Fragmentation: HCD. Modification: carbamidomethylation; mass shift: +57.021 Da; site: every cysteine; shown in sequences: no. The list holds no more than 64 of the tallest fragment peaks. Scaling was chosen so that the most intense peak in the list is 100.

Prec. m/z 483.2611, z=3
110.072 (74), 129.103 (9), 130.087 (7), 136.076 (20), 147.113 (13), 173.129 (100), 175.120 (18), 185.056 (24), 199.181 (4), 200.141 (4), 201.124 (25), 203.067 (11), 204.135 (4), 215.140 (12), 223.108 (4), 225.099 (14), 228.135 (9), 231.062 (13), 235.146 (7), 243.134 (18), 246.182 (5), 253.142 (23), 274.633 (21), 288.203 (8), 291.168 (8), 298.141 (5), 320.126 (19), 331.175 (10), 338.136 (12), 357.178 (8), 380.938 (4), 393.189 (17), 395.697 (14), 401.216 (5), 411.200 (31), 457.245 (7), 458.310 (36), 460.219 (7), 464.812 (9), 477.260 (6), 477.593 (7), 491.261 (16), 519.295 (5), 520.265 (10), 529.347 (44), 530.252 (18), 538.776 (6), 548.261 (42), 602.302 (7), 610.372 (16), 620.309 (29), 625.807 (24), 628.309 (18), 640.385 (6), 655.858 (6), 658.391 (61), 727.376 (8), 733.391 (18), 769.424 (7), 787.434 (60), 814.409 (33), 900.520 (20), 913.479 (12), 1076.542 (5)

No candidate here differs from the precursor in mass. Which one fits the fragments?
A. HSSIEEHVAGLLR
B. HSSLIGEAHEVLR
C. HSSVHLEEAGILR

Choice C, HSSVHLEEAGILR. Number of matched b and y ions: 7 for A, 4 for B and 16 for C.

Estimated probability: 0.99
Peak identities: 110.072 Imm-H, 658.391 y6, 787.434 y7, 529.347 y5, 548.261 b5, 458.310 y4, 411.200 b4, 274.633 b5²⁺, 900.520 y8, 175.120 y1, 243.134 int(LE), 530.252 b5-H2O, 393.189 b4-H2O, 225.099 b2, 395.697 b7²⁺, 215.140 int(LE-CO), 331.175 b6²⁺, 520.265 a5, 288.203 y2, 460.219 b8²⁺, 769.424 y7-H2O, 477.593 prec-H2O³⁺+i, 655.858 y12²⁺, 640.385 y6-H2O, 477.260 prec-H2O³⁺, 519.295 y9²⁺